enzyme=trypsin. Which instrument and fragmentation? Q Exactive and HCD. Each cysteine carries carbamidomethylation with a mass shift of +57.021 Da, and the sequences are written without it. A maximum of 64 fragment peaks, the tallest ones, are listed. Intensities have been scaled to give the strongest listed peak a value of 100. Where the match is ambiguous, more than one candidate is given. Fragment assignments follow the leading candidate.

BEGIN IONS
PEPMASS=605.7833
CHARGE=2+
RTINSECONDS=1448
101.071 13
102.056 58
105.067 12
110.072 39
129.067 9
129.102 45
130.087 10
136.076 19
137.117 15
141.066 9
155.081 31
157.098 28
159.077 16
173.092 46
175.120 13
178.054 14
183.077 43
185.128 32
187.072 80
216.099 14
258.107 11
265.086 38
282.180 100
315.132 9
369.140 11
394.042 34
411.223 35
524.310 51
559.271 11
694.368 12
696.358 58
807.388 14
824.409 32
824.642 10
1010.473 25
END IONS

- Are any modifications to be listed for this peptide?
  Yes. What should be reported: a heavy SILAC label on R11.

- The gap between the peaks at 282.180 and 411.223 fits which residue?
  The match is glutamate (E): gap 129.043, residue mass 129.043.

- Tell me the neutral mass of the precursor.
  1209.552 Da, i.e. (m/z − 1.00728) × 2.

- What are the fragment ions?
  y1+: 185.128
y2+: 282.180
y3+: 411.223
y4+: 524.310
y6+: 696.358
y7+: 824.409
y9+: 1010.473
b3+: 258.107
y7-NH3+: 807.388
b2-H2O+: 183.077
b4-H2O+: 369.140
a1+: 102.056
a2+: 173.092
internal AG: 129.067
internal GE-CO: 159.077
internal GE: 187.072
internal GEQ: 315.132
Imm-Q: 101.071

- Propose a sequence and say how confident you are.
  1. EAGEQGDIEPR[+10.0083] (confidence 99%)

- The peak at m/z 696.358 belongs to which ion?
  The peak at m/z 696.358 is y6+: the last 6 residues (GDIEPR), charge 1+.

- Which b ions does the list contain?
  b3.